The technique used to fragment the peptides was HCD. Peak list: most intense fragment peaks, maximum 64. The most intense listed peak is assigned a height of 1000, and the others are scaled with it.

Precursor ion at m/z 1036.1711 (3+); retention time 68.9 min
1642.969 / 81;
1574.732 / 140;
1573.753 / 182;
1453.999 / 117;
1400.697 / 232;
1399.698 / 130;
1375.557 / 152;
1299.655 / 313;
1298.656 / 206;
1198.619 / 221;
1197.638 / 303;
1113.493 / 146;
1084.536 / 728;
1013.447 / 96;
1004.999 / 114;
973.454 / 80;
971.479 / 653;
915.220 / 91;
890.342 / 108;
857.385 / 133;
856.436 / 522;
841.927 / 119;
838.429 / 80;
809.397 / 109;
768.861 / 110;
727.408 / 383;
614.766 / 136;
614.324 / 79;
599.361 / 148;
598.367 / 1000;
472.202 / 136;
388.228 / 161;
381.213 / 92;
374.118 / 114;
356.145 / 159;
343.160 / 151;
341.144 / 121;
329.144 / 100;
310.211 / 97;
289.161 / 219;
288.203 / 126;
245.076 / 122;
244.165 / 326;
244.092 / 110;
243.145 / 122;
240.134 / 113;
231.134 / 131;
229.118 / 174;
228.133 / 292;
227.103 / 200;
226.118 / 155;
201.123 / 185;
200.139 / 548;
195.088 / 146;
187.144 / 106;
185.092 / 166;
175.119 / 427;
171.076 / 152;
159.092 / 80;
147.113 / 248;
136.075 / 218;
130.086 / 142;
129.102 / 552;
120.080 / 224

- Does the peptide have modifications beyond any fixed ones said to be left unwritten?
  No, none to report.

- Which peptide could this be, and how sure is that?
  {"NLDEEKQQQDFSASSTTILDEEPIVNR": "99%"}

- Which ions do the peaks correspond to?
  120.08 is imm. F | 175.12 is y1 | 200.14 is a2 | 201.12 is int(LD-CO) | 227.10 is int(EP) | 228.13 is b2 | 229.12 is int(LD) | 244.09 is int(QD) | 245.08 is int(DE) | 289.16 is y2 | 310.21 is int(PIV) | 343.16 is b3 | 356.15 is int(EEP) | 374.12 is int(DEE) | 388.23 is y3 | 472.20 is b4 | 598.37 is y5 | 614.77 is b10++ | 727.41 is y6 | 838.43 is y7-H2O | 856.44 is y7 | 857.39 is b7 | 971.48 is y8 | 1197.64 is y10

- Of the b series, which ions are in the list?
  b2, b3, b4, b7 and b10.

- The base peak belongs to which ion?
  You are looking at y5 at m/z 598.367, which corresponds to the last 5 residues (PIVNR), charge 1+.

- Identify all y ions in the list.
  y1, y2, y3, y5, y6, y7, y8 and y10.